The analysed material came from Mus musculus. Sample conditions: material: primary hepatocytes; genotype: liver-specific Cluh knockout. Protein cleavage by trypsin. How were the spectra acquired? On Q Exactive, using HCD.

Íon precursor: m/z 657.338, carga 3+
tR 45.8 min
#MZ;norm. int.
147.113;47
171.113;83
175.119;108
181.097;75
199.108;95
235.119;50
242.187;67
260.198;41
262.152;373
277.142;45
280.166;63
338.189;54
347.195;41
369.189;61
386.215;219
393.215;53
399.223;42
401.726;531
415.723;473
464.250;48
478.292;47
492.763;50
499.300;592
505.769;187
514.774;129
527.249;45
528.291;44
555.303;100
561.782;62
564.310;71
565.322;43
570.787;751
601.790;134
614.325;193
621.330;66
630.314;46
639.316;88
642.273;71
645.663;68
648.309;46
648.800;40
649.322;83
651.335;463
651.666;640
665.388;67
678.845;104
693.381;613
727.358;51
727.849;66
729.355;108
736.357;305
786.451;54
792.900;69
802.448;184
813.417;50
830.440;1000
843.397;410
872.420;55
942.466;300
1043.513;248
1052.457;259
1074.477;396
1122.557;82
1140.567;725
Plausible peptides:
1. HRALSQHPTVNDDLPNR 99%
Mods: none | Chemical formula: C82H132N30O27 | Protein's organism: Mus musculus | Measured neutral mass: 1968.992 Da | Order taken from the database: H1-L4, P15-N16
What each peak is: [(171.113, "internal PT-CO"), (175.119, "y1"), (181.097, "internal PT-H2O"), (199.108, "internal PT"), (235.119, "internal HP"), (277.142, "b2-NH3"), (338.189, "b6-H2O++"), (347.195, "b6++"), (369.189, "y3-NH3"), (386.215, "y3"), (415.723, "b7++"), (464.250, "b8++"), (478.292, "b4"), (499.300, "y4"), (505.769, "b9-H2O++"), (514.774, "b9++"), (527.249, "internal PTVND"), (555.303, "b10-H2O++"), (561.782, "y10-H2O++"), (564.310, "b10++"), (565.322, "b5"), (570.787, "y10++"), (614.325, "y5"), (621.330, "b11++"), (630.314, "y11-H2O++"), (639.316, "y11++"), (642.273, "internal PTVNDD"), (651.335, "parent-H2O+++"), (651.666, "parent-NH3+++"), (665.388, "a6"), (678.845, "b12++"), (693.381, "b6"), (727.358, "b13-H2O++"), (727.849, "b13-NH3++"), (729.355, "y6"), (736.357, "b13++"), (792.900, "b14++"), (802.448, "a7"), (813.417, "b7-NH3"), (830.440, "b7"), (843.397, "y7"), (942.466, "y8"), (1043.513, "y9"), (1122.557, "y10-H2O"), (1140.567, "y10")]